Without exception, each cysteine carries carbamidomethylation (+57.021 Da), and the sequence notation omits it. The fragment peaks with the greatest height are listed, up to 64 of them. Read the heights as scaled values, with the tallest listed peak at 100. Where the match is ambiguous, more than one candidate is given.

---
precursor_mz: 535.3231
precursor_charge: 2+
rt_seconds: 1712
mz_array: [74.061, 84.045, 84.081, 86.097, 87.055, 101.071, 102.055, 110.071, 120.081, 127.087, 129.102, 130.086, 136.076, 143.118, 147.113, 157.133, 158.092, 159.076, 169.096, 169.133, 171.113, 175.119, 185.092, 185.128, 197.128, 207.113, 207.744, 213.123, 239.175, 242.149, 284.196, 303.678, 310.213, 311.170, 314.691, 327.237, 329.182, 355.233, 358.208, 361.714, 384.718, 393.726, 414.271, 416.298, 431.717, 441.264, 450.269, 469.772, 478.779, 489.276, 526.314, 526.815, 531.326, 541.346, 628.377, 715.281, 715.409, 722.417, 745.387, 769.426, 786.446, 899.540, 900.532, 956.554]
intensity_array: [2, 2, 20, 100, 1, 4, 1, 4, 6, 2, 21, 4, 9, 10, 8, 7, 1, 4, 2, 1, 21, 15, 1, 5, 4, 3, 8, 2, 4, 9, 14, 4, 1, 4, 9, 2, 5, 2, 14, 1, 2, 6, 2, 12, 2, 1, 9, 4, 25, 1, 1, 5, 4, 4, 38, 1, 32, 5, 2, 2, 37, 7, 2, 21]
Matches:
#1 IGLASPDKIR [0.99]
Mods: none; Elemental formula: C47H84N14O14; Calculated mass: 1068.6291 Da; Error: +2.3 ppm; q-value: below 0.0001; Residues whose order the peaks leave open: K8-I9
Peak identities:
K-NH3 immonium	84.081
L/I immonium	86.097
a2	143.118
LA-CO internal	157.133
y1-NH3	158.092
AS internal	159.076
b2	171.113
y1	175.119
SP internal	185.092
LA internal	185.128
GLA internal	242.149
b3	284.196
y5++	314.691
a4	327.237
GLAS internal	329.182
b4	355.233
y6++	358.208
y7-H2O++	384.718
y7++	393.726
y3	416.298
y8-H2O++	441.264
y8++	450.269
y9-H2O++	469.772
y9++	478.779
prec-H2O++	526.314
y4	531.326
y5	628.377
y6	715.409
y7-NH3	769.426
y7	786.446
y9	956.554

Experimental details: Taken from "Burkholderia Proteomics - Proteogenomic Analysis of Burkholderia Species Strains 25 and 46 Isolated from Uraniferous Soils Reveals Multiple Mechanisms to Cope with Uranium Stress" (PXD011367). Taxon: Burkholderia sp. H5.7(2011). Cell pellets lysed in SDS buffer with freeze-thaw and bead beating; SDS-PAGE lanes cut into four sections, in-gel trypsin digestion; nanoLC C18 60 min gradient, Q Exactive HF data-dependent MS/MS; three technical replicates. Experimental condition: strain: SRS-46; genome: SAMN08567954; material: cells; treatment: uranyl nitrate; dose: 1000 µM uranium; time: 1 day; medium: 4 M medium with 0.04% yeast extract. Protein digestion was performed with trypsin.